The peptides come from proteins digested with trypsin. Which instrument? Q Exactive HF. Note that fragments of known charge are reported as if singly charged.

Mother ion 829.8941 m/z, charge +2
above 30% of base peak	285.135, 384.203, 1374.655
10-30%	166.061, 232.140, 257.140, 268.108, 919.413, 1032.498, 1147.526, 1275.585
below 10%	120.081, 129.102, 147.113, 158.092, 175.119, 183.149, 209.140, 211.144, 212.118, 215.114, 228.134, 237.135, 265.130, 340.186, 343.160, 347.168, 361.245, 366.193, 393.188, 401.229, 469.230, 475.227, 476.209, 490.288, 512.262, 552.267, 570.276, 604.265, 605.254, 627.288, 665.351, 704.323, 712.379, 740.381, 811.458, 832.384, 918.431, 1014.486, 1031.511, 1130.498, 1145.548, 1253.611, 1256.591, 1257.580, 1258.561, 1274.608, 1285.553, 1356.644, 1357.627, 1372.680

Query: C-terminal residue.
Arginine (R).

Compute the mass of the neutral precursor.
Neutral mass = 2 × (m/z − 1.00728) = 1657.774 Da.

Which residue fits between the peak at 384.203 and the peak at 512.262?
The match is glutamine (Q): gap 128.059, residue mass 128.059.

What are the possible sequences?
FHVQN[+0.9840]LSQVEQ[+0.9840]DGR [probable]

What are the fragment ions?
b2 285.135 | y12 1374.655 | b3 384.203 | y11 1275.585 | y2 232.140 | y9 1032.498 | y8 919.413 | y10 1147.526 | a2 257.140 | y11-NH3 1258.561 | y11-H2O 1257.580 | internal HV-CO 209.140 | internal HV 237.135 | b5 627.288 | y6 704.323 | b8-H2O++ 469.230 | y1 175.119 | y7 832.384 | y4 476.209 | y3 347.168 | immonium F 120.081 | b4 512.262 | b3-H2O 366.193 | y5 605.254 | y12-H2O 1356.644 | y1-NH3 158.092 | internal VQ 228.134 | a6 712.379 | y2-NH3 215.114 | b6 740.381 | internal VQN[+0.9840] 343.160 | y12-NH3 1357.627 | y9-H2O 1014.486 | y10-NH3 1130.498

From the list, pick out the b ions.
b2, b3, b4, b5 and b6.

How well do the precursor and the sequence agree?
The error is +2.4 ppm, given a calculated m/z of 829.8921.

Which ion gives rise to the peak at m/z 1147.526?
You are looking at y10 at m/z 1147.526, which corresponds to the last 10 residues (NLSQVEQDGR), charge 1+.